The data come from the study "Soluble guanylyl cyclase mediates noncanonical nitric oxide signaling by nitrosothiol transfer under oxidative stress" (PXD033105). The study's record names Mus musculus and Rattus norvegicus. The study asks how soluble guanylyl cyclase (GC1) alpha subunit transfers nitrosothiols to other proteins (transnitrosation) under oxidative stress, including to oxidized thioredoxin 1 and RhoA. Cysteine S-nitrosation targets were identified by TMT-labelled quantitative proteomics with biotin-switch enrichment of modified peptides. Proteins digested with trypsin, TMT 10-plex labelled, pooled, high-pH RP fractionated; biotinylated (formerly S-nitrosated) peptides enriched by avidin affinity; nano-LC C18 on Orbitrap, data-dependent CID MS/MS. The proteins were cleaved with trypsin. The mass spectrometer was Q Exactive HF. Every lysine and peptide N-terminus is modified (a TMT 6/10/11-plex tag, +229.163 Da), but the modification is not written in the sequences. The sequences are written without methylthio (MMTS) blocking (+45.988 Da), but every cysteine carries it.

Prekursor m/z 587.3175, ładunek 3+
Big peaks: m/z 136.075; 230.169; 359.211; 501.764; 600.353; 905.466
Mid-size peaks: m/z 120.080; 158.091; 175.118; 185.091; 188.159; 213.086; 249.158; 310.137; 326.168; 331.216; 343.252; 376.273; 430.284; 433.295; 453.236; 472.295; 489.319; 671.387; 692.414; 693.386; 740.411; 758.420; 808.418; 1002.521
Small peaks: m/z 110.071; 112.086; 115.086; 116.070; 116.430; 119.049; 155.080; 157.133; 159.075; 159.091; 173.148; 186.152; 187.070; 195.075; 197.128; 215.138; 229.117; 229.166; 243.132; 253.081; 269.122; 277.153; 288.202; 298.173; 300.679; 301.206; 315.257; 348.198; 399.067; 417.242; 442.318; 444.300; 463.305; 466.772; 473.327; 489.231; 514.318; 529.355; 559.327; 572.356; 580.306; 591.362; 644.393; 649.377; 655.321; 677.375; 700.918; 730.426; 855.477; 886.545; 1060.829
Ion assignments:
R-NH3 immonium 112.086
Y immonium 136.075
y1-NH3 158.091
internal-AS 159.075
y1 175.118
internal-SP 185.091
internal-PD 213.086
internal-IE-CO 215.138
internal-DL 229.117
whole tag 230.169
internal-IE 243.132
internal-LY-CO 249.158
internal-LY 277.153
internal-PPD 310.137
internal-PDL 326.168
a1 331.216
b1 359.211
y3 417.242
a2 444.300
y7²⁺ 453.236
b2 472.295
internal-PDLY 489.231
y8²⁺ 501.764
a3 572.356
y4 580.306
b3 600.353
b4 671.387
y5 693.386
a5 730.426
b5-H2O 740.411
b5 758.420
y6 808.418
b6 855.477
y7 905.466
y8 1002.521
Top candidate: ELQASPPDLYIER [99%]
Modified residues: only the fixed ones; Molecular formula: C76[13C]4H127N18[15N]O25; Error: -2.7 ppm; Explained intensity: 73%; Cleavages seen: 11 of 12